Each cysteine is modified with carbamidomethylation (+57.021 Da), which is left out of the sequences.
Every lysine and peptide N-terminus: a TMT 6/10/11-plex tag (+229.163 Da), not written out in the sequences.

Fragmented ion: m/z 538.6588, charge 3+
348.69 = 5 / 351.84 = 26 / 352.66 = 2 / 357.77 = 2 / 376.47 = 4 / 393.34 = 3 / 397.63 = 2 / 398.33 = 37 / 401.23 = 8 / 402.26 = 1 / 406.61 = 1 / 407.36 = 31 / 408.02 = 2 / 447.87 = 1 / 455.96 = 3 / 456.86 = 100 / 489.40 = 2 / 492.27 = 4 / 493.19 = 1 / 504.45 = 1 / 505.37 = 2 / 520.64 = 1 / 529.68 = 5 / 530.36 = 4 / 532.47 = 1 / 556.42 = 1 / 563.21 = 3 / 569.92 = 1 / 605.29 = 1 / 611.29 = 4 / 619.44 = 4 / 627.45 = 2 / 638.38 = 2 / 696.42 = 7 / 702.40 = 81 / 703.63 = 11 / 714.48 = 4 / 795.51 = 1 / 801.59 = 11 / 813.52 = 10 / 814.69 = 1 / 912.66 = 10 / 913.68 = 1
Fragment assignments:
mz,ion
351.84,y6++
393.34,y3+
398.33,b7-H2O++
401.23,y7++
407.36,b7++
456.86,b8++
492.27,y4+
493.19,y4+ 13C
696.42,b6-H2O+
702.40,y6+
714.48,b6+
801.59,y7+
813.52,b7+
814.69,b7+ 13C
912.66,b8+
913.68,b8+ 13C
Ranking:
1. ALAAASVVPLVM[Oxidation]AR (prob. 0.99)
Modified residues: oxidation on M12; Intensity explained: 83%; Cleavages seen: 5 of 13; From protein: 60S ribosomal protein L4-B (PAPYR_3199, A0ABQ8UQ40); Protein positions: 713-726; Taxon: Paratrimastix pyriformis; Observed mass: 1612.955 Da; Cleavage: one end was not made by the enzyme; Order taken from the database: A1-S6, P9-L10, M12-R14

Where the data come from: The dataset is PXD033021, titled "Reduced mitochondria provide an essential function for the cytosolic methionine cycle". The sample comes from Paratrimastix pyriformis. Conditions of this sample: material: cells; tmt channels: differential centrifugation subcellular fractions (LOPIT). Digestion was done with trypsin. MS instrument: Orbitrap Fusion | fragmentation: CID. MS2 resolution: low (0.5 m/z tolerance).